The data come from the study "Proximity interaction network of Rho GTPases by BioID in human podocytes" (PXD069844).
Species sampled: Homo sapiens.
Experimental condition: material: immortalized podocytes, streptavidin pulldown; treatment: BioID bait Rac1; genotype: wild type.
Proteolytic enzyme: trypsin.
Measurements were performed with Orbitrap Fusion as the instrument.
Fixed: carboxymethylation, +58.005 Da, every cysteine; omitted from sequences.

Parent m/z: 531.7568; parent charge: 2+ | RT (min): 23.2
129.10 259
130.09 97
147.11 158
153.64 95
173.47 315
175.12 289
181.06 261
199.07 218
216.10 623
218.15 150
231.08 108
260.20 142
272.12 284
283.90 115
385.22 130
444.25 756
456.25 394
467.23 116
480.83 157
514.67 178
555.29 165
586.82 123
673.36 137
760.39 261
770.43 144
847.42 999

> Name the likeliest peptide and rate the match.
SQSSTQPAEK
How sure: very high

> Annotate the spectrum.
129.10 is y1-18; 130.09 is y1-17; 147.11 is y1; 199.07 is b2-17; 216.10 is b2; 444.25 is y4; 673.36 is y6; 760.39 is y7; 847.42 is y8

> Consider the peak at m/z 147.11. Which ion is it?
m/z 147.11 is identified as y1, representing the last residue (K), charge 1+.